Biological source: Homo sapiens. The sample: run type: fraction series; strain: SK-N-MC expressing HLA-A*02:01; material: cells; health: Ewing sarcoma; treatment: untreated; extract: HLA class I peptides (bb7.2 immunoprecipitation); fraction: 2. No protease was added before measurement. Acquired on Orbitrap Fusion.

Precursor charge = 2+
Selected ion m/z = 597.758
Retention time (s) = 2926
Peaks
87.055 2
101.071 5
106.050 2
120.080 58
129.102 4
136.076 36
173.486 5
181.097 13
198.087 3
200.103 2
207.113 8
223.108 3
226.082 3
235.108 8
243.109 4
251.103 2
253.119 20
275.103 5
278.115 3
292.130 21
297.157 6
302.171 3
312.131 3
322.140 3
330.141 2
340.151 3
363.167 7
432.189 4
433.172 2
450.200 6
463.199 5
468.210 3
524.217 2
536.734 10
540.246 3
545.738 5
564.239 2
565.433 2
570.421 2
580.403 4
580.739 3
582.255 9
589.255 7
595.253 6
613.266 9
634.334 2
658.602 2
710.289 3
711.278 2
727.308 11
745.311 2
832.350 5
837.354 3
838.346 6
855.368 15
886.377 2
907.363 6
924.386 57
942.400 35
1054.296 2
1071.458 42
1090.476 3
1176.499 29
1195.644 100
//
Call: YQASYNQSFS - very high
Backbone bonds with an ion: 8 of 9; Protein: Caprin-1 (CAPRIN1, Q14444); Position in protein: 541-550; Order not shown by the fragments: Y1-Q2
Ions assigned: 87.06 = N immonium | 101.07 = Q immonium | 106.05 = y1 | 120.08 = F immonium | 136.08 = Y immonium | 200.10 = int. QA | 223.11 = int. SY-CO | 235.11 = y2-H2O | 243.11 = int. NQ | 251.10 = int. SY | 253.12 = y2 | 275.10 = b2-NH3 | 278.12 = int. YN | 292.13 = b2 | 312.13 = int. NQS-H2O | 322.14 = y3-H2O | 330.14 = int. NQS | 340.15 = y3 | 363.17 = b3 | 432.19 = b4-H2O | 433.17 = b4-NH3 | 450.20 = b4 | 468.21 = y4 | 564.24 = y5-H2O | 582.26 = y5 | 595.25 = b5-H2O | 613.27 = b5 | 727.31 = b6 | 745.31 = y6 | 832.35 = y7 | 837.35 = b7-H2O | 838.35 = b7-NH3 | 855.37 = b7 | 924.39 = b8-H2O | 942.40 = b8 | 1071.46 = b9-H2O